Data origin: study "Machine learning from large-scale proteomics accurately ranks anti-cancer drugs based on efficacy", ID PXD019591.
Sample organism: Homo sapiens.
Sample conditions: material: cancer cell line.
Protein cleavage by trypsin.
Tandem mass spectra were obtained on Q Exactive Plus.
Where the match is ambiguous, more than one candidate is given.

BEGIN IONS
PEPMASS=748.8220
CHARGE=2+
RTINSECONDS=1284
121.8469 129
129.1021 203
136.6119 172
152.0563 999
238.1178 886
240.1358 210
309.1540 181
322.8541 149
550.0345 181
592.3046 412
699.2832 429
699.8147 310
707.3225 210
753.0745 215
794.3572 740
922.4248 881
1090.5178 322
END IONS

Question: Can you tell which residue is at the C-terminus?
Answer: R, arginine.

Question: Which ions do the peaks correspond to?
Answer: 922.4248 [y8] | 794.3572 [y7] | 592.3046 [y5] | 1090.5178 [y10] | 240.1358 [b2] | 707.3225 [y6] | 309.1540 [b3-H3PO4]

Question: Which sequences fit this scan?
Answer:
  [Gln->pyro-Glu]-QKS[Phospho]PAQSDSTTQR, 0.99

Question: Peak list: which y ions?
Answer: y5, y6, y7, y8 and y10.